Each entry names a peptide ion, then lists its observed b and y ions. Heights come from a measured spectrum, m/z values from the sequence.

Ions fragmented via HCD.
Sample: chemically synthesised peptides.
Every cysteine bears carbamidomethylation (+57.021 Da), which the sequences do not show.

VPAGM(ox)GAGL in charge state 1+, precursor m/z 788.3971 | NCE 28
317.18 ... 798 "y4"
325.19 ... 696 "b4"
464.22 ... 1068 "y5"
472.22 ... 3596 "b5"
521.24 ... 2496 "y6"
529.24 ... 1779 "b6"
592.28 ... 851 "y7"
600.28 ... 6743 "b7"
657.30 ... 2527 "b8"
689.33 ... 10000 "y8"

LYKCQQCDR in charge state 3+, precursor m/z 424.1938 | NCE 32
175.12 ... 6836 "y1"
277.15 ... 362 "b2"
290.15 ... 915 "y2"
433.67 ... 477 "y6 2+"
450.18 ... 3223 "y3"
497.71 ... 4451 "y7 2+"
578.24 ... 1748 "y4"
579.24 ... 2859 "y8 2+"
706.29 ... 2668 "y5"
866.32 ... 10000 "y6"

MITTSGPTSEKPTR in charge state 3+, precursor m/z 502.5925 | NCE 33
187.11 ... 23 "y3 2+"
245.13 ... 3191 "b2"
251.16 ... 98 "y4 2+"
276.17 ... 139 "y2"
346.18 ... 538 "b3"
359.20 ... 245 "y6 2+"
373.22 ... 3125 "y3"
409.72 ... 249 "y7 2+"
458.25 ... 3601 "y8 2+"
486.76 ... 5615 "y9 2+"
501.31 ... 1755 "y4"
530.28 ... 8545 "y10 2+"
580.80 ... 4629 "y11 2+"
630.36 ... 994 "y5"
631.32 ... 10000 "y12 2+"
687.86 ... 836 "y13 2+"
717.39 ... 1473 "y6"
818.44 ... 784 "y7"
915.49 ... 1799 "y8"
972.51 ... 1309 "y9"
1059.54 ... 2235 "y10"
1160.59 ... 233 "y11"
1261.64 ... 36 "y12"

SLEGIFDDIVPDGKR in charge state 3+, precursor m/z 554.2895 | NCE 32
175.12 ... 587 "y1"
201.12 ... 2805 "b2"
286.66 ... 1271 "y5 2+"
330.17 ... 216 "b3"
336.20 ... 280 "y6 2+"
360.24 ... 2032 "y3"
387.19 ... 425 "b4"
450.25 ... 265 "y8 2+"
475.26 ... 462 "y4"
500.27 ... 294 "b5"
507.76 ... 484 "y9 2+"
572.32 ... 10000 "y5"
581.30 ... 1511 "y10 2+"
637.84 ... 265 "y11 2+"
666.35 ... 954 "y12 2+"
671.38 ... 2842 "y6"
730.87 ... 1268 "y13 2+"
762.37 ... 191 "b7"
784.47 ... 1068 "y7"
877.39 ... 427 "b8"
899.49 ... 1371 "y8"
990.48 ... 59 "b9"
1014.52 ... 1857 "y9"
1161.59 ... 1343 "y10"

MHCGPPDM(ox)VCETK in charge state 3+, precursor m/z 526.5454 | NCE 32
147.11 ... 2253 "y1"
243.58 ... 251 "b4 2+"
248.16 ... 4373 "y2"
269.11 ... 6675 "b2"
292.11 ... 4492 "b5 2+"
318.65 ... 376 "y5 2+"
340.64 ... 1190 "b6 2+"
377.20 ... 1257 "y3"
392.17 ... 450 "y6 2+"
398.15 ... 2162 "b7 2+"
429.14 ... 2213 "b3"
471.67 ... 1732 "b8 2+"
486.16 ... 8003 "b4"
498.21 ... 1974 "y8 2+"
521.20 ... 252 "b9 2+"
537.23 ... 10000 "y4"
546.74 ... 1292 "y9 2+"
583.21 ... 3916 "b5"
636.30 ... 6113 "y5"
783.34 ... 2947 "y6"
795.29 ... 3474 "b7"
898.36 ... 2329 "y7"
942.33 ... 1484 "b8"
995.42 ... 2778 "y8"
1041.40 ... 255 "b9"
1092.47 ... 146 "y9"

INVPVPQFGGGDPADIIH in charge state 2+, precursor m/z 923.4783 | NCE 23
156.08 ... 690 "y1"
228.13 ... 3206 "b2"
269.16 ... 356 "y2"
327.20 ... 3164 "b3"
382.24 ... 237 "y3"
424.26 ... 1008 "b4"
497.27 ... 126 "y4"
523.32 ... 3630 "b5"
568.31 ... 25 "y5"
613.79 ... 20 "y12 2+"
620.38 ... 60 "b6"
662.32 ... 5415 "y13 2+"
665.36 ... 1421 "y6"
711.85 ... 77 "y14 2+"
748.44 ... 263 "b7"
760.38 ... 10000 "y15 2+"
780.39 ... 86 "y7"
809.91 ... 1960 "y16 2+"
837.41 ... 135 "y8"
866.94 ... 166 "y17 2+"
894.43 ... 248 "y9"
895.50 ... 415 "b8"
951.45 ... 828 "y10"
1009.55 ... 57 "b10"
1066.57 ... 35 "b11"
1098.52 ... 544 "y11"
1181.59 ... 305 "b12"
1226.58 ... 73 "y12"
1323.63 ... 4587 "y13"
1349.68 ... 36 "b14"
1422.70 ... 138 "y14"
1464.71 ... 55 "b15"
1519.75 ... 1709 "y15"
1577.80 ... 71 "b16"
1618.82 ... 43 "y16"
1690.88 ... 111 "b17"

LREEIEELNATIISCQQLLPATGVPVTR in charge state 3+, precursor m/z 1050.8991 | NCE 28
175.12 ... 167 "y1"
276.17 ... 178 "y2"
449.26 ... 867 "y9 2+"
472.29 ... 2810 "y4"
505.80 ... 319 "y10 2+"
506.77 ... 52 "b8 2+"
528.28 ... 128 "b4"
563.79 ... 169 "b9 2+"
571.36 ... 147 "y5"
599.31 ... 223 "b10 2+"
628.38 ... 560 "y6"
649.83 ... 316 "b11 2+"
706.38 ... 222 "b12 2+"
729.43 ... 599 "y7"
762.92 ... 142 "b13 2+"
770.40 ... 259 "b6"
770.42 ... 259 "y14 2+"
800.46 ... 250 "y8"
806.43 ... 63 "b14 2+"
886.45 ... 97 "b15 2+"
897.52 ... 10000 "y9"
950.48 ... 206 "b16 2+"
1010.60 ... 2034 "y10"
1012.53 ... 584 "b8"
1014.51 ... 883 "b17 2+"
1071.05 ... 1019 "b18 2+"
1123.68 ... 1003 "y11"
1126.57 ... 329 "b9"
1127.59 ... 465 "b19 2+"
1197.61 ... 357 "b10"
1251.74 ... 399 "y12"
1298.66 ... 482 "b11"
1379.80 ... 250 "y13"
1411.74 ... 937 "b12"
1524.83 ... 981 "b13"
1539.83 ... 185 "y14"
1611.86 ... 204 "b14"
1626.86 ... 544 "y15"
1739.95 ... 115 "y16"
1899.95 ... 109 "b16"

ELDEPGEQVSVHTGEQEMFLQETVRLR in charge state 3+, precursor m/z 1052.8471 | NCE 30
175.12 ... 4233 "y1"
243.13 ... 2959 "b2"
322.71 ... 580 "y5 2+"
358.16 ... 6313 "b3"
487.20 ... 2388 "b4"
644.42 ... 902 "y5"
770.32 ... 837 "b7"
775.41 ... 1969 "y12 2+"
868.44 ... 4297 "y14 2+"
918.97 ... 3108 "y15 2+"
987.50 ... 10000 "y16 2+"
1037.03 ... 2795 "y17 2+"
1080.55 ... 8726 "y18 2+"
1194.11 ... 2350 "y20 2+"
1287.14 ... 1078 "y22 2+"
1335.67 ... 5527 "y23 2+"

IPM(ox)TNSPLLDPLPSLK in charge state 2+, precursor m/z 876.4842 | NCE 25
147.11 ... 332 "y1"
260.20 ... 242 "y2"
347.23 ... 150 "y3"
358.18 ... 341 "b3"
444.28 ... 3943 "y4"
459.23 ... 417 "b4"
546.84 ... 79 "y10 2+"
557.37 ... 74 "y5"
573.27 ... 822 "b5"
654.42 ... 8276 "y6"
660.30 ... 1416 "b6"
757.35 ... 77 "b7"
769.45 ... 1318 "y7"
771.42 ... 862 "y14 2+"
819.94 ... 10000 "y15 2+"
870.44 ... 550 "b8"
882.53 ... 493 "y8"
983.52 ... 729 "b9"
995.61 ... 158 "y9"
1092.67 ... 2622 "y10"
1098.55 ... 4255 "b10"
1179.70 ... 1147 "y11"
1195.60 ... 182 "b11"
1293.74 ... 659 "y12"
1308.69 ... 1249 "b12"
1394.79 ... 924 "y13"
1492.77 ... 113 "b14"
1541.82 ... 510 "y14"
1605.86 ... 99 "b15"

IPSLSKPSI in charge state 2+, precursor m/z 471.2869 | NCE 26
132.10 ... 31 "y1"
211.14 ... 519 "b2"
219.13 ... 28 "y2"
298.18 ... 181 "b3"
316.19 ... 255 "y3"
322.70 ... 11 "y6 2+"
362.22 ... 20 "b7 2+"
366.22 ... 37 "y7 2+"
405.74 ... 396 "b8 2+"
411.26 ... 53 "b4"
414.74 ... 10000 "y8 2+"
444.28 ... 93 "y4"
498.29 ... 23 "b5"
531.31 ... 403 "y5"
626.39 ... 56 "b6"
644.40 ... 324 "y6"
731.43 ... 1136 "y7"
810.47 ... 38 "b8"
828.48 ... 662 "y8"

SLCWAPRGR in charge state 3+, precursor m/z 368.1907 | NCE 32
175.12 ... 1594 "y1"
194.62 ... 45 "y3 2+"
201.12 ... 633 "b2"
232.14 ... 558 "y2"
243.15 ... 1197 "y4 2+"
278.67 ... 1915 "y5 2+"
361.15 ... 67 "b3"
371.71 ... 3411 "y6 2+"
451.72 ... 10000 "y7 2+"
485.29 ... 829 "y4"
508.27 ... 656 "y8 2+"
556.33 ... 815 "y5"
742.41 ... 163 "y6"

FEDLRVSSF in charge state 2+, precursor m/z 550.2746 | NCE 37
166.09 ... 3076 "y1"
253.12 ... 1418 "y2"
277.12 ... 1384 "b2"
340.15 ... 205 "y3"
392.15 ... 856 "b3"
595.32 ... 1447 "y5"
661.33 ... 1215 "b5"
708.40 ... 7490 "y6"
760.40 ... 112 "b6"
823.43 ... 10000 "y7"
847.43 ... 677 "b7"
934.46 ... 1749 "b8"
952.47 ... 4160 "y8"

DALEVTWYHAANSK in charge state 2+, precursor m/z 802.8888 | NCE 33
147.11 ... 1154 "y1"
187.07 ... 7905 "b2"
234.14 ... 2229 "y2"
300.16 ... 10000 "b3"
348.19 ... 1722 "y3"
395.70 ... 239 "y7 2+"
419.22 ... 2769 "y4"
429.20 ... 8149 "b4"
488.74 ... 543 "y8 2+"
490.26 ... 4814 "y5"
528.27 ... 1256 "b5"
539.26 ... 1512 "y9 2+"
588.79 ... 1106 "y10 2+"
627.32 ... 6587 "y6"
629.30 ... 1385 "b11 2+"
629.31 ... 1385 "b6"
653.31 ... 872 "y11 2+"
709.86 ... 735 "y12 2+"
745.38 ... 221 "y13 2+"
790.38 ... 5356 "y7"
815.39 ... 113 "b7"
976.46 ... 4036 "y8"
978.46 ... 589 "b8"
1077.51 ... 7744 "y9"
1115.52 ... 244 "b9"
1176.58 ... 3738 "y10"
1186.55 ... 540 "b10"
1257.59 ... 224 "b11"
1305.62 ... 2089 "y11"
1371.63 ... 126 "b12"
1418.71 ... 301 "y12"